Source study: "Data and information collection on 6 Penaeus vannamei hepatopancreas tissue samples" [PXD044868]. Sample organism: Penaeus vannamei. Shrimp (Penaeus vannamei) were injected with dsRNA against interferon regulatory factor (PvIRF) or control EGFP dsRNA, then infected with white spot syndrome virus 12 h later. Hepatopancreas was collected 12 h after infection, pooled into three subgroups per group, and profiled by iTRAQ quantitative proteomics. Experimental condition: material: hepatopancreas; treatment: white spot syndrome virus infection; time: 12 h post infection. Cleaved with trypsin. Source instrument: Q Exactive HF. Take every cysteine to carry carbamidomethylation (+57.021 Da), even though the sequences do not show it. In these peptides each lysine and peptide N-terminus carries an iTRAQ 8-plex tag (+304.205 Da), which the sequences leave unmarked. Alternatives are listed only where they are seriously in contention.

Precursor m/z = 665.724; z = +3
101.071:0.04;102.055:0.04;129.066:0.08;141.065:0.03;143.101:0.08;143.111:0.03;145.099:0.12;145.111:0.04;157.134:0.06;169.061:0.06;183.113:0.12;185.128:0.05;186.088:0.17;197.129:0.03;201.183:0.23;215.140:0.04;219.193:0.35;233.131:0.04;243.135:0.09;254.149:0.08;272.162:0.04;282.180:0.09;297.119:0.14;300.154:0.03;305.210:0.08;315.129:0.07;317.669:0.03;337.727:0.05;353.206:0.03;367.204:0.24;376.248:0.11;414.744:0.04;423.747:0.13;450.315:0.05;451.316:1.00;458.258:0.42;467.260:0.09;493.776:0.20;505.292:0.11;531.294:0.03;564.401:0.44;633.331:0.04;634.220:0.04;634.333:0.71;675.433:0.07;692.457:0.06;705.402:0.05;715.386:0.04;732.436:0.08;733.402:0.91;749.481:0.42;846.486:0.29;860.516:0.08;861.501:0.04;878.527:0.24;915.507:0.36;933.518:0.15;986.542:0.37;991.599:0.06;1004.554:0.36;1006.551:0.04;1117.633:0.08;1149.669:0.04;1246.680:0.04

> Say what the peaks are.
101.071 is imm. Q, 102.055 is imm. E, 157.134 is AI-CO internal, 185.128 is AI internal, 186.088 is GQ internal, 215.140 is IE-CO internal, 243.135 is IE internal, 254.149 is ISA-H2O internal, 272.162 is ISA internal, 297.119 is EGQ-H2O internal, 300.154 is IEG internal, 305.210 is intact tag, 315.129 is EGQ internal, 376.248 is b1, 451.316 is y1, 505.292 is b2, 564.401 is y2, 634.333 is b3, 675.433 is y3-NH3, 692.457 is y3, 705.402 is a4, 715.386 is b4-H2O, 733.402 is b4, 749.481 is y4, 846.486 is b5, 860.516 is y5-H2O, 861.501 is y5-NH3, 878.527 is y5, 915.507 is b6-H2O, 933.518 is b6, 986.542 is b7-H2O, 991.599 is y6, 1004.554 is b7, 1117.633 is b8, 1149.669 is y8, 1246.680 is b9

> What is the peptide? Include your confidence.
AEEVISAIEGQIK
Probability: 99%

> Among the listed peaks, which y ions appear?
y1, y2, y3, y4, y5, y6 and y8.

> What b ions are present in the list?
b1, b2, b3, b4, b5, b6, b7, b8 and b9.